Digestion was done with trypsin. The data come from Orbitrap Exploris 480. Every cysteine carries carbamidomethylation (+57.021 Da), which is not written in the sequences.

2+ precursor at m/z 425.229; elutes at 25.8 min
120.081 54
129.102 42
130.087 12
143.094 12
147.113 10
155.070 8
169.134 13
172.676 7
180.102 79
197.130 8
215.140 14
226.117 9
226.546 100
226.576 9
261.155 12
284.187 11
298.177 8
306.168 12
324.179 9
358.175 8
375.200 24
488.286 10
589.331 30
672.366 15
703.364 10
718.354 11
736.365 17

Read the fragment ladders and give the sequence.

The precursor, m/z 425.229 with charge state 2+, has neutral mass 848.443 Da.

y series, C-terminal end first, starting from the mass of water plus a proton (19.018):
y1 147.113: +128.095 = K
y2 261.155: +114.042 = N
y3 375.200: +114.045 = N
y4 488.286: +113.086 = L/I
y5 589.331: +101.045 = T
y6 736.365: +147.034 = M(+15.99)
Taking the last y ion from MH+ leaves 113.09 = L/I

matched_peptide = LM[Oxidation]TLNNK; calculated_mass = 848.443 Da. The masses do not tell L from I, so that choice is not read from the ladders.

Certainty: very strong
Marked peaks: y1-H2O 129.102, y5 589.331, y3 375.200, y6 736.365, y6-CH4SO 672.366, y1-NH3 130.087, y2 261.155, y6-H2O 718.354, y1 147.113, y4 488.286, b2-CH4SO 197.130, b3-CH4SO 298.177, y3-NH3 358.175